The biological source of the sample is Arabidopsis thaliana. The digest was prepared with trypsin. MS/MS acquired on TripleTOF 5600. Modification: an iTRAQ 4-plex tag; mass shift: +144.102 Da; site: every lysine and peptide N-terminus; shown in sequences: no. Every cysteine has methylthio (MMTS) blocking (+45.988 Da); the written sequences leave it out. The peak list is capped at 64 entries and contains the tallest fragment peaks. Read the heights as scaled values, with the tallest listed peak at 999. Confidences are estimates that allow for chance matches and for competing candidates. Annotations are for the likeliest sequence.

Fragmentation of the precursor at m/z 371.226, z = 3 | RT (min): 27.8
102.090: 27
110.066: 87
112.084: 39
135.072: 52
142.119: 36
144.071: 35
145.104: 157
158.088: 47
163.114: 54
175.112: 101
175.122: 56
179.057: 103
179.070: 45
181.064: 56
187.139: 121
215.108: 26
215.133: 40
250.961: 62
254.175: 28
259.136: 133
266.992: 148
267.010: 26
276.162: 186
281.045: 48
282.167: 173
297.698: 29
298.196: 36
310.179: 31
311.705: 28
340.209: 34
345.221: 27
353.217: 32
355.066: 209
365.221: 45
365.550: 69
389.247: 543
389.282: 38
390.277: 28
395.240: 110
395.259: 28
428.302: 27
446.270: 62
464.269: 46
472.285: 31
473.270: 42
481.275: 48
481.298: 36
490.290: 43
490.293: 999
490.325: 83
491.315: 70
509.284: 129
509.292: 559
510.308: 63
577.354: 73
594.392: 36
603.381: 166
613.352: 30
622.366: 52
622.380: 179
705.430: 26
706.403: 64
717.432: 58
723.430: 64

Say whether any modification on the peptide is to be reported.
None to report.

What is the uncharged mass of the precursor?
(m/z − 1.00728) × 3 = 1110.656 Da.

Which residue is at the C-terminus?
That is arginine (R).

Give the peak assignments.
175.122 is y1, 254.175 is a1, 259.136 is y2-NH3, 276.162 is y2, 282.167 is b1, 353.217 is b5-H2O^2+, 365.221 is parent-H2O^3+, 365.550 is parent-NH3^3+, 389.247 is y3, 395.259 is b2, 472.285 is y4-H2O, 473.270 is y4-NH3, 481.298 is a3, 490.293 is y4, 509.292 is b3, 603.381 is y5, 622.380 is b4, 705.430 is b5-H2O, 706.403 is b5-NH3, 717.432 is y6, 723.430 is b5

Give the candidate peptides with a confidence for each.
HLNITLTR, secure